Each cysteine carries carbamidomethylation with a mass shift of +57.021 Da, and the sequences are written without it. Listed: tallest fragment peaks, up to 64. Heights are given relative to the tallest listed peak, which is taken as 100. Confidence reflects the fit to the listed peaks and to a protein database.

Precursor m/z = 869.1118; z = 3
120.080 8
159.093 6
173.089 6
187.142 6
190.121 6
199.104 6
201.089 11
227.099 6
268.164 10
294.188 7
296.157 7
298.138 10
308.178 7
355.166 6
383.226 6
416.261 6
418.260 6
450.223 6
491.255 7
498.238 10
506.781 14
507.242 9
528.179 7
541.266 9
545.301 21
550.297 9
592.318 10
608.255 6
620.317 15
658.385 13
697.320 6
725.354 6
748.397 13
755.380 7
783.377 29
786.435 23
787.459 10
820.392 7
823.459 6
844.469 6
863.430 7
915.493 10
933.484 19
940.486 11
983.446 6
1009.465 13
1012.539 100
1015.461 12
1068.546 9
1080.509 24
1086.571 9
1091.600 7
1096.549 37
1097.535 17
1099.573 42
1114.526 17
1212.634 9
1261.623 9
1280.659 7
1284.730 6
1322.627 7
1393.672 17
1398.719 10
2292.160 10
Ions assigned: 173.089 (a2), 201.089 (b2), 268.164 (internal LPG), 296.157 (b3-18), 298.138 (internal PEA), 416.261 (y3), 506.781 (y8^2), 545.301 (y4), 550.297 (y9^2), 658.385 (y5), 786.435 (y6), 820.392 (b9), 863.430 (p-17^3), 915.493 (y7), 933.484 (b10), 1012.539 (y8), 1068.546 (a11), 1096.549 (b11), 1099.573 (y9), 1212.634 (y10), 1322.627 (b13), 1393.672 (b14), 2292.160 (y21)
Proposed peptides: {"(+42.01)-ASLPGGTHGLYPEALSPEQLEQLR": "99%"}
Molecular formula: C115H181N31O38
Theoretical neutral mass: 2604.3184 Da
Precursor mass error: -1.8 ppm
Share of listed intensity explained: 52%
Bonds covered: 14 of 23
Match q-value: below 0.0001
Protein: Regulatory subunit of type II PKA R-subunit domain containing 1 (RIIAD1, A0A8D0XJI2)
Organism: Sus scrofa

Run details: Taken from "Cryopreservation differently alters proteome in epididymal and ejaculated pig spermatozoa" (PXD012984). Biological source: Sus scrofa domesticus. Sample conditions: material: spermatozoa. Proteins were digested with trypsin. The data come from TripleTOF 5600.